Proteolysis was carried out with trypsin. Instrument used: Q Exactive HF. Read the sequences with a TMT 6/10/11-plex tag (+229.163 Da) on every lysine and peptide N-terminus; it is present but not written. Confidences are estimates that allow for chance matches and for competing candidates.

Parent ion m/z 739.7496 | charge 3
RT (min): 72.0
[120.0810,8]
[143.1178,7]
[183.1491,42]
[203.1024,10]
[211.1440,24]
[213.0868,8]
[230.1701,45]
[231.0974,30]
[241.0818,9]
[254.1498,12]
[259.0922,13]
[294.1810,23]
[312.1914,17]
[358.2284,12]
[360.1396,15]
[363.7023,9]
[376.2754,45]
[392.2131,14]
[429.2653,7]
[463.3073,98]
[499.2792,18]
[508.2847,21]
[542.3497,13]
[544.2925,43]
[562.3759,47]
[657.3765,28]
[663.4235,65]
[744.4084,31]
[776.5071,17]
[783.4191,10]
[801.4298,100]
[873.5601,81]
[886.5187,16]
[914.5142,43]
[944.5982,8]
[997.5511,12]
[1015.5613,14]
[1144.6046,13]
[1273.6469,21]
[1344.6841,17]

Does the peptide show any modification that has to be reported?
No, none to report.

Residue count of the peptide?
It contains 17 residues.

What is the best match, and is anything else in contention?
- QADLSGITEEAPLTVSK (confident)

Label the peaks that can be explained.
376.2754	y1
463.3073	y2
562.3759	y3
663.4235	y4
776.5071	y5
873.5601	y6
944.5982	y7
358.2284	b1
429.2653	b2
544.2925	b3
657.3765	b4
744.4084	b5
801.4298	b6
914.5142	b7
1015.5613	b8
1144.6046	b9
1273.6469	b10
1344.6841	b11
783.4191	b6-H2O
997.5511	b8-H2O
886.5187	a7
183.1491	int PL-CO
203.1024	int TE-CO
211.1440	int PL
213.0868	int TE-H2O
231.0974	int TE
241.0818	int EE-H2O
259.0922	int EE
294.1810	int PLT-H2O
312.1914	int PLT
360.1396	int TEE
230.1701	whole tag

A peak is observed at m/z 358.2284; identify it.
m/z 358.2284 is due to b1, that is, the first residue (Q), charge 1+.

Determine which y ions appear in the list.
y1, y2, y3, y4, y5, y6 and y7.

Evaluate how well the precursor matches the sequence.
The calculated m/z equals 739.7508; accordingly, the error equals -1.6 ppm.

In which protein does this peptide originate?
Alpha-1-antitrypsin (Spi2-13, B5BV12), residues 342 to 358 (other genes whose proteins hold it: 4).